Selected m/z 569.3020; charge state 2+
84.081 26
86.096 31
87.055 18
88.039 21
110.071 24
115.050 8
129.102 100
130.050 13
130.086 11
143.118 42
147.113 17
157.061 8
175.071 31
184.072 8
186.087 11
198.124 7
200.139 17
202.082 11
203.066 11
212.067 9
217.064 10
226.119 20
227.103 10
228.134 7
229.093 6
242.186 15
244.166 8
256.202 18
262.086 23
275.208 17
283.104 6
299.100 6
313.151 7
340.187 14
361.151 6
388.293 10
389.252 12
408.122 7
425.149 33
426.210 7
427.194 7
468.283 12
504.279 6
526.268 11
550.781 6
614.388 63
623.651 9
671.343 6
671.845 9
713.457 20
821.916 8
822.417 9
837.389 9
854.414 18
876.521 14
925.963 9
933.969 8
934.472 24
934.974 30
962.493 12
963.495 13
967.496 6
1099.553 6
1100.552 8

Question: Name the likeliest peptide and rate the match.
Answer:
#1 M[Oxidation]NYVPELKK 0.99

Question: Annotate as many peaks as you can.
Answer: {"129.10": "y1-H2O", "614.39": "y5", "425.15": "b3", "86.10": "L/I immonium", "84.08": "K-NH3 immonium", "262.09": "b2", "713.46": "y6", "87.06": "N immonium", "275.21": "y2", "147.11": "y1", "340.19": "PEL internal", "876.52": "y7", "468.28": "PELK internal", "130.09": "y1-NH3", "388.29": "y3", "408.12": "b3-NH3", "361.15": "b3-CH4SO"}

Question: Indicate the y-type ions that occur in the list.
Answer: y1, y2, y3, y5, y6 and y7.

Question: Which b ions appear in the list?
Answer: b2 and b3.

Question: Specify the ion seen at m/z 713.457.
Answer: m/z 713.457 is labelled y6, which refers to the last 6 residues (VPELKK), charge 1+.

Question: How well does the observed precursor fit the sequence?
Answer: With a calculated m/z of 569.3023, the error comes to -0.5 ppm.